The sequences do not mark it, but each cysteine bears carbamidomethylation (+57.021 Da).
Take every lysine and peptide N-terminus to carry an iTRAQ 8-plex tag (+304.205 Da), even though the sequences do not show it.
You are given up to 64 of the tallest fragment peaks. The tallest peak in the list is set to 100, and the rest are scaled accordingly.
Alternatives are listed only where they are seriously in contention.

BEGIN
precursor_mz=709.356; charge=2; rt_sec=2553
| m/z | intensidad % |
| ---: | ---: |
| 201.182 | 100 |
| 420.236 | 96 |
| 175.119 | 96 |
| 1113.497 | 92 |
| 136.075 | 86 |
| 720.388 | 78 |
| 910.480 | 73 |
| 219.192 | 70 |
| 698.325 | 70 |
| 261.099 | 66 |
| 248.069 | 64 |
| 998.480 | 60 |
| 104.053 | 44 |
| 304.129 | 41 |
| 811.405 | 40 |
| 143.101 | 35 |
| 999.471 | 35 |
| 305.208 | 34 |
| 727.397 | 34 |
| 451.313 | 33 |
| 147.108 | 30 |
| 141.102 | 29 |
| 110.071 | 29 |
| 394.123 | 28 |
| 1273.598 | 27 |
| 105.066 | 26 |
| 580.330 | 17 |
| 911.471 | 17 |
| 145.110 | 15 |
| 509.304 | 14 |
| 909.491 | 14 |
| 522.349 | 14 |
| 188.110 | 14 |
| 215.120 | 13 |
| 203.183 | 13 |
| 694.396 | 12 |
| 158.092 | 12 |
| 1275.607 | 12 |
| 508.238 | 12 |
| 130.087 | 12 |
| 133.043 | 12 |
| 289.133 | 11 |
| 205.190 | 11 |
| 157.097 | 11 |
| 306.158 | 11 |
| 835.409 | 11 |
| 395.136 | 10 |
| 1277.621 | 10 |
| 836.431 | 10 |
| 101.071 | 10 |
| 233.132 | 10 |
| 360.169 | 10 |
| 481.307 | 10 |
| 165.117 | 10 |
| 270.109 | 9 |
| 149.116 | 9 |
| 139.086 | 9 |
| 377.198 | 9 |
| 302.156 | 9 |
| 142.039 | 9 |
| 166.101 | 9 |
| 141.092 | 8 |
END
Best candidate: DYDIVMAMR
Probability correct: 0.99
Molecular formula: C54[13C]7H100N15[15N]O18S2 | Share of listed intensity explained: 39% | Measured neutral mass: 1416.697 Da | Residues whose order the peaks leave open: none
Annotation: [(175.119, "y1"), (306.158, "y2"), (377.198, "y3"), (508.238, "y4"), (720.388, "y6"), (835.409, "y7"), (998.480, "y8"), (420.236, "b1"), (698.325, "b3"), (811.405, "b4"), (910.480, "b5"), (158.092, "y1-NH3"), (289.133, "y2-NH3"), (360.169, "y3-NH3"), (104.053, "imm. M"), (136.075, "imm. Y")]

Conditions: The enzyme used for digestion was trypsin. Tandem mass spectra were obtained on Q Exactive.